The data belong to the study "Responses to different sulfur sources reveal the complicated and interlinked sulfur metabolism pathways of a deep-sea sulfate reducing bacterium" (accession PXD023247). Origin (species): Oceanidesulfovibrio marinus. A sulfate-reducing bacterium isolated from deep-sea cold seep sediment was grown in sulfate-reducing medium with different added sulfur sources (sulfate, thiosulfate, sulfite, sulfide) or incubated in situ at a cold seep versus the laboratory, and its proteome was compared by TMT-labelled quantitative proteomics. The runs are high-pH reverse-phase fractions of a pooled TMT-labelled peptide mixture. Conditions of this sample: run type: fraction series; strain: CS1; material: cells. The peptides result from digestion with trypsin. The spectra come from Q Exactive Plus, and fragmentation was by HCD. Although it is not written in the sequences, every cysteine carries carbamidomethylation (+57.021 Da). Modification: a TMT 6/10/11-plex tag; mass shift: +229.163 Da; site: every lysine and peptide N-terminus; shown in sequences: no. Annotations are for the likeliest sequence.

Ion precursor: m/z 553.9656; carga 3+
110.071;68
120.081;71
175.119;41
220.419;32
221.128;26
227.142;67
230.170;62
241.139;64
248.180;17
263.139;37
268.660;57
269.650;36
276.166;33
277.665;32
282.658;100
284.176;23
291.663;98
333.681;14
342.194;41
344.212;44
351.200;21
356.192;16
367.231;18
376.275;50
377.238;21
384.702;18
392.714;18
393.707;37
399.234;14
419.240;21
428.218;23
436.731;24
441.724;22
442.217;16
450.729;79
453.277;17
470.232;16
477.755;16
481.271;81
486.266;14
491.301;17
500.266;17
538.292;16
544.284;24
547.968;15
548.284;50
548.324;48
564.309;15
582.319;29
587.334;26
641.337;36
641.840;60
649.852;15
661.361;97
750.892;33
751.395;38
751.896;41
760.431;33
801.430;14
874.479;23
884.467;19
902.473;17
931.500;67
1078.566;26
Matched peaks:
263.139  y2 +PF
419.240  y3 +R
548.284  y4 +E
661.361  y5 +L
760.431  y6 +V
874.479  y7 +N
931.500  y8 +G
1078.566  y9 +F
344.212  b1 +N
481.271  b2 +H
241.139  b2(2+)
582.319  b3 +T
291.663  b3(2+)
393.707  b5(2+) +FG
450.729  b6(2+) +N
500.266  b7(2+) +V
564.309  b3-H2O
282.658  b3-H2O(2+)
356.192  b4-H2O(2+)
384.702  b5-H2O(2+)
441.724  b6-H2O(2+)
442.217  b6-NH3(2+)
453.277  a2
399.234  internal-LER
110.071  imm H
120.081  imm F
230.170  intact tag
ID: NHTFGNVLERPF
Reliability: very strong
Chemical formula: C73[13C]4H115N20[15N]O20 | Monoisotopic mass: 1658.8732 Da | Backbone bonds with an ion: 10 of 11 | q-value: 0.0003 | Organism: Oceanidesulfovibrio marinus | Peptide ends: one end was not made by the enzyme | Residues the ladder does not order: P11-F12